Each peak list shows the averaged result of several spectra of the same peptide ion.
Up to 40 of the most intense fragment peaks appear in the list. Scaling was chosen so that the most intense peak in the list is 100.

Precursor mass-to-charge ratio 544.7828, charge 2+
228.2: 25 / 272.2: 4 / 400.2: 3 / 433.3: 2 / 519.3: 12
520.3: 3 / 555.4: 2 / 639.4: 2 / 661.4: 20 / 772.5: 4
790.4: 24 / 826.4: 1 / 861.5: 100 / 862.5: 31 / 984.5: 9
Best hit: NIAEAASGIDK
Assignment confidence: 90%
PTMs: none | Molecular formula: C45H77N13O18 | Monoisotopic mass: 1087.5510 Da | Explained intensity: 92% | Backbone bonds with an ion: 4 of 10 | Organism: Escherichia coli
Fragment matches: 228.2 = b2 | 400.2 = a4 | 519.3 = y5 | 520.3 = y5 isotope | 639.4 = b7-H2O | 661.4 = y7 | 772.5 = y8-H2O | 790.4 = y8 | 861.5 = y9 | 862.5 = y9 isotope

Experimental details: Material from Escherichia coli was analysed. Fragmentation used: HCD. The fragment scans are low resolution (about ±0.5 m/z).